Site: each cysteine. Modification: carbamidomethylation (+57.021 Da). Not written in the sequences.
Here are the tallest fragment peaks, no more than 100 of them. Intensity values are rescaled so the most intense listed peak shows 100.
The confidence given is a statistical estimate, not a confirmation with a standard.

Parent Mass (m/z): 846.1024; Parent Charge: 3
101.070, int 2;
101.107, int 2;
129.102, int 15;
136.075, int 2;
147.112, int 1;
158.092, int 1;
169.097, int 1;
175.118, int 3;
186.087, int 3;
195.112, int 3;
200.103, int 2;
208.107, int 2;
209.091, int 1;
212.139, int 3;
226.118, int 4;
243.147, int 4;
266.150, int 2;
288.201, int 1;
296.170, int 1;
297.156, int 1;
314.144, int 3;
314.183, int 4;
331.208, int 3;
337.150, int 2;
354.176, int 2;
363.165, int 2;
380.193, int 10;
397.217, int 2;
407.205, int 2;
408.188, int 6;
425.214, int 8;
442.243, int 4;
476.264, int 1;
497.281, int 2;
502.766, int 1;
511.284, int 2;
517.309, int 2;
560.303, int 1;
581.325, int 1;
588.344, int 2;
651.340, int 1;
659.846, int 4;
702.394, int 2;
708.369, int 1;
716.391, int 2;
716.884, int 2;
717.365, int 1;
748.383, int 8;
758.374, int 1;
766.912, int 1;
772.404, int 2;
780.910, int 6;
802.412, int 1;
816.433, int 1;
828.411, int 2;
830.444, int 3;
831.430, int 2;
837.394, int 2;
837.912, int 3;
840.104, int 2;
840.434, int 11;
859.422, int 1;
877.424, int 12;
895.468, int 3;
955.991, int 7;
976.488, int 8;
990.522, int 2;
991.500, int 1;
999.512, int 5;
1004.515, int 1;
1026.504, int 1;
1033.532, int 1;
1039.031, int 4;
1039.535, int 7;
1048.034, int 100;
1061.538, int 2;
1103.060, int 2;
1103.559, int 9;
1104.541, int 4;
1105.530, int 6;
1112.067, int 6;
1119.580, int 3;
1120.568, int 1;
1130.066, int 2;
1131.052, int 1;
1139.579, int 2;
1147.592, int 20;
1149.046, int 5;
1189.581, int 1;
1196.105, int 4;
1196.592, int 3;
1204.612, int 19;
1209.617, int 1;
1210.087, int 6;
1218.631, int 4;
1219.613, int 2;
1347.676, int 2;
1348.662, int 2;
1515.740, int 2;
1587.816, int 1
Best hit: KNAQPSPARAPAELEVECATQLR (confident)
Modified residues: only the fixed ones
Molecular formula: C106H178N34O36S
Theoretical neutral mass: 2535.2864 Da
Precursor neutral mass: 2535.285 Da
Peak labels: y(1) 175.118, y(2) 288.201, y(4) 517.309, y(5) 588.344, y(6) 748.383, y(7) 877.424, y(8) 976.488, y(9) 1105.530, y(10) 1218.631, y(11) 1347.676, y(13) 1515.740, y(13)++ 758.374, y(17)++ 955.991, y(18)++ 999.512, y(19)++ 1048.034, y(20)++ 1112.067, y(21)++ 1147.592, y(22)++ 1204.612, b(2) 243.147, b(3) 314.183, b(4) 442.243, b(10)++ 511.284, b(13)++ 659.846, b(14)++ 716.391, b(15)++ 780.910, b(16)++ 830.444, y(1)-NH3 158.092, y(7)-H2O 859.422, y(19)-H2O++ 1039.031, y(19)-NH3++ 1039.535, y(20)-H2O++ 1103.060, y(20)-NH3++ 1103.559, y(22)-NH3++ 1196.105, b(2)-NH3 226.118, b(3)-H2O 296.170, b(3)-NH3 297.156, b(4)-NH3 425.214, b(10)-NH3 1004.515, b(10)-NH3++ 502.766, b(13)-NH3++ 651.340, b(15)-NH3++ 772.404, a(1) 101.107, precursor-H2O+++ 840.104, precursor-NH3+++ 840.434, int(PA) 169.097, int(NA) 186.087, int(AQ) 200.103, int(NAQ) 314.144, imm. Q 101.070

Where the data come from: Sample conditions: run type: standard. MS2 fragmentation method: HCD. Origin: chemical peptide synthesis.